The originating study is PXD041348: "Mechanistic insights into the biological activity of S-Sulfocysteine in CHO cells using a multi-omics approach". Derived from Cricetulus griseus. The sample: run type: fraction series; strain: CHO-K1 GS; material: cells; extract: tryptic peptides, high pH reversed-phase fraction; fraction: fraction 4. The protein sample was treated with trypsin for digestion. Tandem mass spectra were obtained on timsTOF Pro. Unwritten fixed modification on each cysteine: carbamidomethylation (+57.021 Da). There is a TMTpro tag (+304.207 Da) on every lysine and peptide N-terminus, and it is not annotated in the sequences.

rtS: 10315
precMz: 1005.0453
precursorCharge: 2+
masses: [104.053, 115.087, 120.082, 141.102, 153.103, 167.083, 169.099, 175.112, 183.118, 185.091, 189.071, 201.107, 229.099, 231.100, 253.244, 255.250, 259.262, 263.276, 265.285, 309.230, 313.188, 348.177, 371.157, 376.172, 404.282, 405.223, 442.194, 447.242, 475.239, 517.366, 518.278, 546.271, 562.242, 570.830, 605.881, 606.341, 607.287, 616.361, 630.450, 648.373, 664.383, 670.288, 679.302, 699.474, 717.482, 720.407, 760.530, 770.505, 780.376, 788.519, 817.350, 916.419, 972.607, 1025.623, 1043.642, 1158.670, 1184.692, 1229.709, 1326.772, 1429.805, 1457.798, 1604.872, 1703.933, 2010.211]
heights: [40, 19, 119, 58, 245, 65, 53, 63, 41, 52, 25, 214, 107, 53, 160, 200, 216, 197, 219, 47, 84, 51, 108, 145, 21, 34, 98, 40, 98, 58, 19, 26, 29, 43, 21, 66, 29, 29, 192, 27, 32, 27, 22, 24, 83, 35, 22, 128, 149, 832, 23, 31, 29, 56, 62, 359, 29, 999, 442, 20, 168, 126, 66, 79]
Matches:
- VIISAPSADAPMFVMGV (likely)
- VILSAPSADAPMFVMGV (long shot)
Observed mass: 2008.076 Da
Fragment ions for the leading candidate: b10 (1229.709), b5 (788.519), b9 (1158.670), int PM-28 (201.107), b3 (630.450), b12 (1457.798), y7 (780.376), b5-18 (770.505), b13 (1604.872), Imm-F (120.082), int PSAD (371.157), int PM (229.099), int PSADA (442.194), int PMFV (475.239), b4 (717.482), b14 (1703.933), int PS-18 (167.083), b8 (1043.642), b2 (517.366), int AP-28 (141.102), b8-18 (1025.623), int AP (169.099), int PS (185.091), Imm-M (104.053), b7 (972.607), int MG (189.071), b4-18 (699.474), a5 (760.530), b1 (404.282), a12 (1429.805)